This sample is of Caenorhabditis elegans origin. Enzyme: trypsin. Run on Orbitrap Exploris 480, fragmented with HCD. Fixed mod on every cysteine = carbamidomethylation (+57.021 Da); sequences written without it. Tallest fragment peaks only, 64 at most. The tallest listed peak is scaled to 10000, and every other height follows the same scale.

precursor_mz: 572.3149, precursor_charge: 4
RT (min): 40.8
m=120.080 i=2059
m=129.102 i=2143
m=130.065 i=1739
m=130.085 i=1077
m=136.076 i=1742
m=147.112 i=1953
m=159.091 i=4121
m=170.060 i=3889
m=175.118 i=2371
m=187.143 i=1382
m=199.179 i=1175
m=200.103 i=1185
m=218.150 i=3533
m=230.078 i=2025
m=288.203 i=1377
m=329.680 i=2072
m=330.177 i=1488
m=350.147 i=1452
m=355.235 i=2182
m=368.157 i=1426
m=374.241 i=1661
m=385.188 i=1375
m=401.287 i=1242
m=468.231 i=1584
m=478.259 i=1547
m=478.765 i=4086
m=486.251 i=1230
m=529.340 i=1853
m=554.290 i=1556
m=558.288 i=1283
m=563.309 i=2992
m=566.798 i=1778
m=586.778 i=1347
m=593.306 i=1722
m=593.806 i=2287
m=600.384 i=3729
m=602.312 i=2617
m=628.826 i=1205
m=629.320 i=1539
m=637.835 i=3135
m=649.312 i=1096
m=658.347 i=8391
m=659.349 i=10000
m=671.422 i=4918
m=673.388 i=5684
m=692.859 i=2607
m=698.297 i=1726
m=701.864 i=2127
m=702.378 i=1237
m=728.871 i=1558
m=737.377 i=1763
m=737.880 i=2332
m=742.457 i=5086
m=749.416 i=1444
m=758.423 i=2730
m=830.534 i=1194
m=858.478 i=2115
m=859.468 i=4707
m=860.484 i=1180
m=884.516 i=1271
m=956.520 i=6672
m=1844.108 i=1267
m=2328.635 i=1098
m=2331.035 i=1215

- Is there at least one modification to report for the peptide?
  Modifications to report: none.

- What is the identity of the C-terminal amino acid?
  R = arginine.

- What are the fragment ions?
  175.12 y(1) +R | 288.20 y(2) +L | 401.29 y(3) +L | 529.34 y(4) +Q | 600.38 y(5) +A | 671.42 y(6) +A | 742.46 y(7) +A | 884.52 y(9) +AA | 385.19 b(3) +QQQ | 566.80 b(9)^2+ | 602.31 b(10)^2+ +A | 637.84 b(11)^2+ +A | 701.86 b(12)^2+ +Q | 737.38 b(13)^2+ +A | 368.16 b(3)-17 | 558.29 b(9)-17^2+ | 593.31 b(10)-18^2+ | 593.81 b(10)-17^2+ | 628.83 b(11)-18^2+ | 629.32 b(11)-17^2+ | 692.86 b(12)-18^2+ | 728.87 b(13)-17^2+ | 355.24 int(QLL) | 737.88 b(13)^2+ isotope

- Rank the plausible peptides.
  QQQLLHQQQAAQAAAAAQLLR 99%

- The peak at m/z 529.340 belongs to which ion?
  What appears at m/z 529.340 is y(4), namely the last 4 residues (QLLR), charge 1+.